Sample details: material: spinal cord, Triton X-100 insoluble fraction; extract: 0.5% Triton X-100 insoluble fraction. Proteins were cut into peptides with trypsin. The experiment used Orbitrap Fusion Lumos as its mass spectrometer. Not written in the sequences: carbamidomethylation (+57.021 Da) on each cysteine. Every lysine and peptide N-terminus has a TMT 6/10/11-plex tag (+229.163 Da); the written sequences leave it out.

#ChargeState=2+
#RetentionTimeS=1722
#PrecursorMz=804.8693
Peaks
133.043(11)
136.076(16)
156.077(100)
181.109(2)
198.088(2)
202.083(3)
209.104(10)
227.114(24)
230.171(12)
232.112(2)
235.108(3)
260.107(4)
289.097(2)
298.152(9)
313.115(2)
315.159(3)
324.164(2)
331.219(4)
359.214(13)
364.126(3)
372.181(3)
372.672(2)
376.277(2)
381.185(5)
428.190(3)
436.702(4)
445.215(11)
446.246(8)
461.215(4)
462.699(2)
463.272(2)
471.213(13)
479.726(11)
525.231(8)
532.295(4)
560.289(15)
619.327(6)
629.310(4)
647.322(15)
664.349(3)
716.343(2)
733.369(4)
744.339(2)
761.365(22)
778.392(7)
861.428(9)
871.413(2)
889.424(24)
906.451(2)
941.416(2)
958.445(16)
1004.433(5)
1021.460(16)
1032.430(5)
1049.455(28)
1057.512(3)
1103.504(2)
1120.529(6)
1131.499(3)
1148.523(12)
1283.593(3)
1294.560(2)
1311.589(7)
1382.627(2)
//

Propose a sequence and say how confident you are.
ESNSNQCVYAAH
Assignment confidence: 0.99
Other possibilities: none in contention

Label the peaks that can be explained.
133.04 is immonium C(cam) | 136.08 is immonium Y | 156.08 is y1 | 202.08 is int(SN) | 209.10 is y2-H2O | 227.11 is y2 | 230.17 is whole tag | 232.11 is int(CV-CO) | 235.11 is int(YA) | 260.11 is int(CV) | 289.10 is int(QC) | 298.15 is y3 | 331.22 is a1 | 359.21 is b1 | 446.25 is b2 | 461.22 is y4 | 525.23 is y9++ | 532.30 is a3 | 560.29 is b3 | 619.33 is a4 | 629.31 is b4-H2O | 647.32 is b4 | 733.37 is a5 | 744.34 is b5-NH3 | 761.37 is b5 | 861.43 is a6 | 871.41 is b6-H2O | 889.42 is b6 | 1021.46 is a7 | 1032.43 is b7-NH3 | 1049.46 is b7 | 1120.53 is a8 | 1131.50 is b8-NH3 | 1148.52 is b8 | 1283.59 is a9 | 1294.56 is b9-NH3 | 1311.59 is b9 | 1382.63 is b10

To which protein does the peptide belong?
Excitatory amino acid transporter 2 (Slc1a2, P43006), residues 529 to 540 (other genes whose proteins hold it: 1).

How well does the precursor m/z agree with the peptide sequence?
Calculated m/z: 804.8673; error: +2.4 ppm.

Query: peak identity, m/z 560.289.
The peak at m/z 560.289 is assigned to b3, which represents the first 3 residues (ESN), charge 1+.